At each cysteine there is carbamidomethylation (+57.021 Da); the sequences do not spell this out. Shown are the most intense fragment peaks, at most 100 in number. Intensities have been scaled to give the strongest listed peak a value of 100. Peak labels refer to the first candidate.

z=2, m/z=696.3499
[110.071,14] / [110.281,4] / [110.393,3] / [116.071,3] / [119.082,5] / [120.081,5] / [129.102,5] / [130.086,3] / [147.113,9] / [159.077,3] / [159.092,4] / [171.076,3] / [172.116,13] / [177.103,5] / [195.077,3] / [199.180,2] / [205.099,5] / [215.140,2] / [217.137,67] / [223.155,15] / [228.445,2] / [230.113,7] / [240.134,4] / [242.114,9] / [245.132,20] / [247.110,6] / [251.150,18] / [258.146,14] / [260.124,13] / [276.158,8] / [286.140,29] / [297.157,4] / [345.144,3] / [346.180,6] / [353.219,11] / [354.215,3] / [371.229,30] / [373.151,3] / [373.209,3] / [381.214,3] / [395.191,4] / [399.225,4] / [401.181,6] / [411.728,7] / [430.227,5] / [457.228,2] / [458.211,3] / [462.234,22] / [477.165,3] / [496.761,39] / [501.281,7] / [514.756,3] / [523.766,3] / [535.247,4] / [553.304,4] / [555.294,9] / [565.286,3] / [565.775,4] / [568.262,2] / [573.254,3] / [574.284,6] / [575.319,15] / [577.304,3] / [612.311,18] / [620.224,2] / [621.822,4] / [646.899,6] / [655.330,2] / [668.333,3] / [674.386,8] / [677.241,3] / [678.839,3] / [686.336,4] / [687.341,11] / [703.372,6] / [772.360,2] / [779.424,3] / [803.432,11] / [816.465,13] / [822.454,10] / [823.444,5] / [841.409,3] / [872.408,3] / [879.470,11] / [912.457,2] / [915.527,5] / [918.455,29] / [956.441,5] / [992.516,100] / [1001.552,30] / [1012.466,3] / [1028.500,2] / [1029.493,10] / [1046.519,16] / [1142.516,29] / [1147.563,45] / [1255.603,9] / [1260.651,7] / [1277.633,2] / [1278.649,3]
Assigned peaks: 147.113 y1+ +K | 276.158 y2+ +E | 462.234 y3+ +W | 575.319 y4+ +L | 674.386 y5+ +V | 803.432 y6+ +E | 918.455 y7+ +D | 1046.519 y8+ +Q | 523.766 y8++ | 1147.563 y9+ +T | 574.284 y9++ | 1260.651 y10+ +L | 245.132 b2+ +ML | 346.180 b3+ +T | 129.102 y1-H2O+ | 130.086 y1-NH3+ | 258.146 y2-H2O+ | 1028.500 y8-H2O+ | 1029.493 y8-NH3+ | 514.756 y8-H2O++ | 565.286 y9-H2O++ | 565.775 y9-NH3++ | 621.822 y10-H2O++ | 912.457 b8-H2O+ | 217.137 a2+ | 687.341 prec-H2O++ | 457.228 int. DEVL | 159.092 immonium W
First choice: MLTQDEVLWEK
Conf.: high
Could also be: none close
Mods: none
Molecular formula: C62H98N14O20S
Theoretical neutral mass: 1390.6803 Da
Error: +3.6 ppm
Backbone bonds with an ion: 10 of 10
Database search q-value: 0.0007
Species: Rattus norvegicus
Observed mass: 1390.685 Da
Order taken from the database: none

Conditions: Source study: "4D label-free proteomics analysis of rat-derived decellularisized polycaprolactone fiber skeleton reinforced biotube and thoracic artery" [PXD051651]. Biological source: Rattus norvegicus. Conditions of this sample: material: decellularized polycaprolactone fiber reinforced biotube. The proteins were cleaved with trypsin. Instrument used: Orbitrap Fusion. Fragmentation used: HCD.